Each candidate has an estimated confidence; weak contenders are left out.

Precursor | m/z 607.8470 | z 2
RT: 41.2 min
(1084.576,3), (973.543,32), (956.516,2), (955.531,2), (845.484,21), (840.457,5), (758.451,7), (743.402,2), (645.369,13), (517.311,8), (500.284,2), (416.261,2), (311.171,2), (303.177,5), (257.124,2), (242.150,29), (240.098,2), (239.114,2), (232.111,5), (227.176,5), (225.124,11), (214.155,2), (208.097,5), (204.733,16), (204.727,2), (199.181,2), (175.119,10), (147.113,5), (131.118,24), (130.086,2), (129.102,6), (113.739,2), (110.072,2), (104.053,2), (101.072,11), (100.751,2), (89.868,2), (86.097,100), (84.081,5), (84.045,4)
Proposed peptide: IQQSIQTLQR
Assignment confidence: confident, 99%
Molecular formula: C51H91N17O17 | Intensity explained: 73% | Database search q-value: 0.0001 | Measured neutral mass: 1213.679 Da
Assignments: imm(L/I) 86.097, y8 973.543, b2 242.150, y7 845.484, y5 645.369, imm(Q) 101.072, b2-NH3 225.124, y1 175.119, y4 517.311, y6 758.451, y2 303.177, imm(Q-NH3) 84.045, y9-NH3 1084.576, internal-QQ 257.124, y8-H2O 955.531, a2 214.155, y8-NH3 956.516, y3 416.261, y4-NH3 500.284

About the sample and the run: Enzyme: trypsin. Tandem mass spectra were obtained on Q Exactive.